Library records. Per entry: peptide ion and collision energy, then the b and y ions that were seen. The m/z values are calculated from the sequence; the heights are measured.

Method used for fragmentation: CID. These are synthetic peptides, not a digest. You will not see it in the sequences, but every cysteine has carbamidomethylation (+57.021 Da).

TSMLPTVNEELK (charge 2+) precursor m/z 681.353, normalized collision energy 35
320.127, 100 <b3>;
433.212, 170 <b4>;
465.251, 60 <y8^2>;
521.793, 50 <y9^2>;
587.313, 40 <y10^2>;
632.325, 40 <y5>;
730.380, 10 <b7>;
731.393, 10 <y6>;
832.441, 20 <y7>;
929.494, 999 <y8>;
1042.578, 90 <y9>;
1173.618, 30 <y10>

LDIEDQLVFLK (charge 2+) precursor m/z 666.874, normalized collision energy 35
229.118, 100 <b2>;
260.197, 110 <y2>;
342.202, 80 <b3>;
407.265, 999 <y3>;
471.245, 140 <b4>;
506.334, 370 <y4>;
552.819, 599 <y9^2>;
586.272, 110 <b5>;
610.332, 10 <y10^2>;
619.418, 120 <y5>;
714.330, 80 <b6>;
747.476, 160 <y6>;
827.415, 210 <b7>;
862.503, 509 <y7>;
926.483, 609 <b8>;
991.546, 569 <y8>;
1073.551, 170 <b9>;
1104.630, 310 <y9>;
1186.635, 170 <b10>;
1219.657, 50 <y10>

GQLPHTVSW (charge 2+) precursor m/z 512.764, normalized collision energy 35
186.087, 490 <b2>;
205.097, 569 <y1>;
292.129, 679 <y2>;
299.171, 390 <b3>;
315.156, 20 <y5^2>;
317.669, 20 <b6^2>;
367.203, 20 <b7^2>;
391.198, 70 <y3>;
396.224, 50 <b4>;
410.719, 140 <b8^2>;
420.224, 170 <y7^2>;
484.253, 849 <y8^2>;
492.245, 170 <y4>;
533.283, 70 <b5>;
629.304, 70 <y5>;
634.331, 120 <b6>;
726.357, 999 <y6>;
733.399, 749 <b7>;
820.431, 859 <b8>;
839.441, 569 <y7>

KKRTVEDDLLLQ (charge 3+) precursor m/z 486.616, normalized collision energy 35
147.076, 71 <y1>;
257.677, 31 <b4^2>;
260.160, 71 <y2>;
371.732, 31 <b6^2>;
373.245, 20 <y3>;
413.298, 20 <b3>;
429.246, 82 <b7^2>;
543.301, 61 <b9^2>;
599.843, 347 <b10^2>;
601.356, 102 <y5>;
656.385, 999 <b11^2>;
665.372, 133 <y11^2>

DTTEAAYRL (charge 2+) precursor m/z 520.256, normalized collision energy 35
217.082, 30 <b2>;
288.203, 90 <y2>;
318.130, 40 <b3>;
412.219, 140 <y7^2>;
447.172, 90 <b4>;
451.266, 200 <y3>;
454.709, 999 <b8^2>;
462.743, 30 <y8^2>;
589.246, 120 <b6>;
593.341, 250 <y5>;
722.383, 80 <y6>;
752.310, 50 <b7>;
823.431, 100 <y7>;
908.411, 230 <b8>

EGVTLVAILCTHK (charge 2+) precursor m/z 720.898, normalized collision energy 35
284.172, 30 <y2>;
286.140, 20 <b3>;
385.219, 80 <y3>;
386.213, 10 <y6^2>;
387.187, 20 <b4>;
471.266, 30 <y8^2>;
500.271, 100 <b5>;
527.807, 60 <y9^2>;
545.250, 430 <y4>;
578.331, 240 <y10^2>;
599.340, 130 <b6>;
627.866, 60 <y11^2>;
656.376, 50 <y12^2>;
658.334, 460 <y5>;
670.377, 100 <b7>;
771.418, 400 <y6>;
783.461, 120 <b8>;
842.455, 999 <y7>;
896.545, 90 <b9>;
941.524, 649 <y8>;
1054.608, 120 <y9>;
1056.576, 30 <b10>;
1155.655, 100 <y10>;
1294.682, 50 <b12>